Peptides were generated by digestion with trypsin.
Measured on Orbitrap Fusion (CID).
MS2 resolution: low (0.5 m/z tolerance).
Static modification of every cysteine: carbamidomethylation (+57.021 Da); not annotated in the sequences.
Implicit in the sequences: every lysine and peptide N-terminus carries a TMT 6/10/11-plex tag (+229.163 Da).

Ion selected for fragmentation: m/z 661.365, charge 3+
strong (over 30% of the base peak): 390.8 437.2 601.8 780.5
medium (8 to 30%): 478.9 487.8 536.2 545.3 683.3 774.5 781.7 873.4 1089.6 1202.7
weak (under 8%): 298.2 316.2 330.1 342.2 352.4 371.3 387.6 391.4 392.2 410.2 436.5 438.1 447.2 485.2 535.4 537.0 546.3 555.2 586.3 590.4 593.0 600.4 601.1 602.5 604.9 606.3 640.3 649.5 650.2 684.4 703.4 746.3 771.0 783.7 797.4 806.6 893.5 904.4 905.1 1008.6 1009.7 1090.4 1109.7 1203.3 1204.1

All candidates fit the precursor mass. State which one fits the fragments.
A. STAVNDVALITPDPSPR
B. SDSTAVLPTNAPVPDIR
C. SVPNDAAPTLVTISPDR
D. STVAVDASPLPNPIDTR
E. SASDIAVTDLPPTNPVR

E; SASDIAVTDLPPTNPVR. Per candidate, the matched b and y ions number 0 for A, 0 for B, 2 for C, 6 for D and 20 for E.

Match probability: 99%
Peak assignments:
y3: 371.3
y7^2: 390.8
b7^2: 437.2
b8-H2O^2: 478.9
y4: 485.2
b8^2: 487.8
b9-H2O^2: 536.2
b9^2: 545.3
b10^2: 601.8
y6: 683.3
y6 isotope: 684.4
b5: 703.4
b6: 774.5
y7: 780.5
y7 isotope: 781.7
b7: 873.4
y8: 893.5
y9: 1008.6
y9 isotope: 1009.7
b9: 1089.6
y10: 1109.7
b10: 1202.7